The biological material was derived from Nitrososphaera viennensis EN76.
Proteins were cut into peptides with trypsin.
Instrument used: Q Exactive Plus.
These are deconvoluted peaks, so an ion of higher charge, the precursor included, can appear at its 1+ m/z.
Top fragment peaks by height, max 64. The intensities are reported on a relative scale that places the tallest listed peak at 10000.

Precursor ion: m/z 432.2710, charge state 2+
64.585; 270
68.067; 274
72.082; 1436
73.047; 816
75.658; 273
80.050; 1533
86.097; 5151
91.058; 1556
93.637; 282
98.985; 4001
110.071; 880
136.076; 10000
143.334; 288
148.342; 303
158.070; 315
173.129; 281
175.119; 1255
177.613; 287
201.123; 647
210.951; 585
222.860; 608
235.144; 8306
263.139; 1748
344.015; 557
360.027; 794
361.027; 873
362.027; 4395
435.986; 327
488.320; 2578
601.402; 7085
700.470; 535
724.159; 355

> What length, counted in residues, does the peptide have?
7 residues long.

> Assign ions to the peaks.
175.119	y1+
488.320	y4+
601.402	y5+
700.470	y6+
263.139	b2+
235.144	a2+
173.129	internal IS-CO
201.123	internal IS
72.082	imm(V)
86.097	imm(L/I)
136.076	imm(Y)

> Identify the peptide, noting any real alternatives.
YVISLIR
P(correct): 0.99
Lower-ranked matches: none